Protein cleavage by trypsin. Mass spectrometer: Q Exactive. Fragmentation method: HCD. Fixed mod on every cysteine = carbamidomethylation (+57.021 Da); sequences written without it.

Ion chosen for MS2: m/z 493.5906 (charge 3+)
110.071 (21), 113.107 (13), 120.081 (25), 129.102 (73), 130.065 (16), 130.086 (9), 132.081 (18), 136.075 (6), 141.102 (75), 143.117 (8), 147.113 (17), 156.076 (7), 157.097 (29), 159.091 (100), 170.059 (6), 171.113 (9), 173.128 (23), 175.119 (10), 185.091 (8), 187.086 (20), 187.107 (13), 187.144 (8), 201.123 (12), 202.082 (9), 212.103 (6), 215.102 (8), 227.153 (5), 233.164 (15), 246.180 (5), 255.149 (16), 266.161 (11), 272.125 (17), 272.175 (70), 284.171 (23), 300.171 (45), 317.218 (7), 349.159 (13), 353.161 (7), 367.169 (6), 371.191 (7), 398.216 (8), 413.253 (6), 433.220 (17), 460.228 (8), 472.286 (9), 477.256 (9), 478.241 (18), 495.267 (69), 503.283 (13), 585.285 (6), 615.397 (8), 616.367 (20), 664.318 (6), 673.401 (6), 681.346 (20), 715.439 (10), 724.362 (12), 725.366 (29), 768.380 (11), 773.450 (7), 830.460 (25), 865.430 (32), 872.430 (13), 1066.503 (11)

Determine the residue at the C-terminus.
Lysine, i.e. K.

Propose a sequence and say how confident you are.
IWISNPSWPNHK - 99%

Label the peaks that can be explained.
147.113 = y1, 284.171 = y2, 398.216 = y3, 495.267 = y4, 681.346 = y5, 768.380 = y6, 865.430 = y7, 433.220 = y7(2+), 1066.503 = y9, 300.171 = b2, 413.253 = b3, 129.102 = y1-H2O, 130.086 = y1-NH3, 266.161 = y2-H2O, 477.256 = y4-H2O, 478.241 = y4-NH3, 664.318 = y5-NH3, 272.175 = a2, 157.097 = internal PS-CO, 173.128 = internal IS-CO, 185.091 = internal PS, 201.123 = internal IS, 202.082 = internal SN, 212.103 = internal NP, 349.159 = internal PNH, 110.071 = immonium H, 159.091 = immonium W